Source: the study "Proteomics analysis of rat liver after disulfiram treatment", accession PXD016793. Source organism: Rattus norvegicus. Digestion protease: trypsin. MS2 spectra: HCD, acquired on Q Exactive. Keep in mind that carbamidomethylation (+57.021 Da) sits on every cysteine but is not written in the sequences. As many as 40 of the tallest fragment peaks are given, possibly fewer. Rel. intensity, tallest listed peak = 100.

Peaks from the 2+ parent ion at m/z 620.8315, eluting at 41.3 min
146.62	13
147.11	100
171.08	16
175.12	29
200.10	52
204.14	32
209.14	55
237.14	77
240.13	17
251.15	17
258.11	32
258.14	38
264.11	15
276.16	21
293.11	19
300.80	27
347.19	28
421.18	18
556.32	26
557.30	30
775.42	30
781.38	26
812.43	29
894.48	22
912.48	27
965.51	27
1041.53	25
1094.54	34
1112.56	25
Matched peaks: 147.11 (y1 +K) | 276.16 (y2 +E) | 347.19 (y3 +A) | 775.42 (y7) | 912.48 (y8 +H) | 1041.53 (y9 +E) | 1112.56 (y10 +A) | 781.38 (b7) | 894.48 (b8 +L) | 965.51 (b9 +A) | 1094.54 (b10 +E) | 258.14 (y2-H2O) | 556.32 (y5-NH3)
First choice: KAEHDSILAEK, probability 99%
Modifications: none
Formula: C53H89N15O19
Backbone bonds with an ion: 8 of 10
Protein: Threonine--tRNA ligase 1, cytoplasmic (Tars1, Q5XHY5)
Taxon: Rattus norvegicus
Neutral mass: 1239.648 Da
Order taken from the database: D5-I7